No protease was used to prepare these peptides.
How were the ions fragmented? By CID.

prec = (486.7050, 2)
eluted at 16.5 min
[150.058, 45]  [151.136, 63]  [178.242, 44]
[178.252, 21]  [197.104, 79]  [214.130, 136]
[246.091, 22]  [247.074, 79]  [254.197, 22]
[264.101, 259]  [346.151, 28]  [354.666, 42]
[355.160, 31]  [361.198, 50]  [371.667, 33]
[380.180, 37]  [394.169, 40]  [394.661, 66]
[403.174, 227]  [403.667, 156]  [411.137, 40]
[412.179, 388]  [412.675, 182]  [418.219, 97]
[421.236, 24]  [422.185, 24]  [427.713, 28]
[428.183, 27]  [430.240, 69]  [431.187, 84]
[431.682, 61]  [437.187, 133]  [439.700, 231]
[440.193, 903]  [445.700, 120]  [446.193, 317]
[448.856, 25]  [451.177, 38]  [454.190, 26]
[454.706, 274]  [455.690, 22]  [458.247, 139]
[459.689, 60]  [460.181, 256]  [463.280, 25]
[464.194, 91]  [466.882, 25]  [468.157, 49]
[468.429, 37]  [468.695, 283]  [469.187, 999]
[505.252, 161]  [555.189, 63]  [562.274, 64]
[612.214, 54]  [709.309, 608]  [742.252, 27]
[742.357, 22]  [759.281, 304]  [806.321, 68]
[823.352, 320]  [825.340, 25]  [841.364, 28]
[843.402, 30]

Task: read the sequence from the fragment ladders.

The 2+ precursor at m/z 486.7050 corresponds to a neutral mass of 971.395 Da.

Starting from water plus a proton (19.018), the y series reads from the C-terminus:
y1 150.058: +131.040 = M
y2 264.101: +114.043 = N
y3 411.137: +147.036 = M(+15.99)
y4 468.157: +57.020 = G
y5 555.189: +87.032 = S
y6 612.214: +57.025 = G
y7 759.281: +147.067 = F
Remaining mass between the last y ion and MH+: 213.12 = a gap that could be G + R, or N + V

b series (read from the N-terminus; start 1.007, a proton):
b2 214.130: +213.123 = a gap that could be G + R, or N + V
b3 361.198: +147.068 = F
b4 418.219: +57.021 = G
b5 505.252: +87.033 = S
b6 562.274: +57.022 = G
b7 709.309: +147.035 = M(+15.99)
b8 823.352: +114.043 = N
Step from the last b ion to MH+ less water: 131.04 = M

Combined: <gap 213.123>FGSGM[Oxidation]NM. These steps give only the mass of each gap.

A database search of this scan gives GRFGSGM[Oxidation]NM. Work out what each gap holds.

Gap 213.123 -> GR (213.123)
The peptide's calculated mass is 971.395 Da.

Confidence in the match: 0.99
Peak identities: 150.058 is y1, 197.104 is b2-NH3, 214.130 is b2, 246.091 is y2-H2O, 247.074 is y2-NH3, 264.101 is y2, 346.151 is b7-H2O++, 355.160 is b7++, 361.198 is b3, 403.174 is b8-H2O++, 403.667 is b8-NH3++, 411.137 is y3, 412.179 is b8++, 418.219 is b4, 454.706 is parent-CH4SO++, 468.157 is y4, 505.252 is b5, 555.189 is y5, 562.274 is b6, 612.214 is y6, 709.309 is b7, 742.252 is y7-NH3, 759.281 is y7, 806.321 is b8-NH3, 823.352 is b8